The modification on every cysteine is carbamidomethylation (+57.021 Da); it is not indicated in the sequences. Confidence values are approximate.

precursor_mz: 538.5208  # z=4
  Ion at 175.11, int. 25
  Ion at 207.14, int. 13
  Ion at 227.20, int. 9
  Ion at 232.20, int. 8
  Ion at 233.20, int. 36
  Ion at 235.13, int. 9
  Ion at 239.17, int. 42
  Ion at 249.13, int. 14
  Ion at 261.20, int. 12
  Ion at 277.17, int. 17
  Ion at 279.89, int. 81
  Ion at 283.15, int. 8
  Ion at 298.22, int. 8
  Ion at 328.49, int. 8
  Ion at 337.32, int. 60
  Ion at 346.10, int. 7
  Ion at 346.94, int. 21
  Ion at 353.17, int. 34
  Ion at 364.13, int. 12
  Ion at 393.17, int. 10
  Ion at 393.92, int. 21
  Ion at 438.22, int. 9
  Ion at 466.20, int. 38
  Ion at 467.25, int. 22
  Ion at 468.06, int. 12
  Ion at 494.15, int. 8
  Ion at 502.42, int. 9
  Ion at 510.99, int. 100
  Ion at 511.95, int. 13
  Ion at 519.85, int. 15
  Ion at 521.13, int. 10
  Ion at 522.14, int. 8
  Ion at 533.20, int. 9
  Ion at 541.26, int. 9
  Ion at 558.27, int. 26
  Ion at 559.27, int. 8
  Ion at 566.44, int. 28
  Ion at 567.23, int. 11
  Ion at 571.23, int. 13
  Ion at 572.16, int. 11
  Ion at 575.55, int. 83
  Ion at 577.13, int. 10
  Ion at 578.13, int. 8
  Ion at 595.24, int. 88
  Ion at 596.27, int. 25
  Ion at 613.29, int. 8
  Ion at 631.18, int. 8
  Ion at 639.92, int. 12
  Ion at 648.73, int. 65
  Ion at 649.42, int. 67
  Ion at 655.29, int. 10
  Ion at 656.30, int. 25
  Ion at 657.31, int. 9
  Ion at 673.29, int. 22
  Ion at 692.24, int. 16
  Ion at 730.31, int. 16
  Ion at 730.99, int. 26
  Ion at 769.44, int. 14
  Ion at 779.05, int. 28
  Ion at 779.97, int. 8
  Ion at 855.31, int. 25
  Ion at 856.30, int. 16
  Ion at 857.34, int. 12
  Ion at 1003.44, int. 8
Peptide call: THNLEPYFESFIN[Deamidated]NLRR
Estimated probability: 0.80
Runners-up: THNLEPYFESFINN[Deamidated]LRR (prob. 0.15)
Peak identities (best match):
- 175.11: y1
- 239.17: b2
- 279.89: y4^2
- 298.22: b5^2
- 337.32: y5^2
- 353.17: b3
- 393.92: y6^2
- 438.22: a4
- 466.20: b4
- 510.99: y8^2
- 519.85: y12^3
- 541.26: y4-17
- 558.27: y4
- 559.27: y4 M+1
- 566.44: b9^2 or y9-18^2
- 575.55: y9^2
- 595.24: b5
- 596.27: b5 M+1
- 648.73: y10^2
- 655.29: y5-18
- 656.30: y5-17
- 657.31: y5-17 M+1
- 673.29: y5
- 692.24: b6
- 730.31: y11^2
- 779.05: y12^2
- 855.31: b7
- 856.30: b7 M+1
- 1003.44: y8-17

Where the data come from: The sample was sourced from Plasmodium berghei anka. The study examines the role of the SKP1/Cullin1/FBXO1 E3 ubiquitin ligase complex across Plasmodium berghei development. These runs are anti-HA co-immunoprecipitations of HA-tagged complex components (for example RBX1, SKP1, FBXO1, FBXL2, CDPK1) from purified gametocytes or ookinetes, compared with untagged wild-type controls, to identify interacting proteins. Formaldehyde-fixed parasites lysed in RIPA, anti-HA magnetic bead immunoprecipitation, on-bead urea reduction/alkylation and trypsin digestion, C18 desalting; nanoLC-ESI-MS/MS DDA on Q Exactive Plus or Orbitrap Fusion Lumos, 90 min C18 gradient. Conditions of this sample: strain: ANKA; extract: anti-HA co-immunoprecipitation. Fragment tolerance: 0.5 m/z.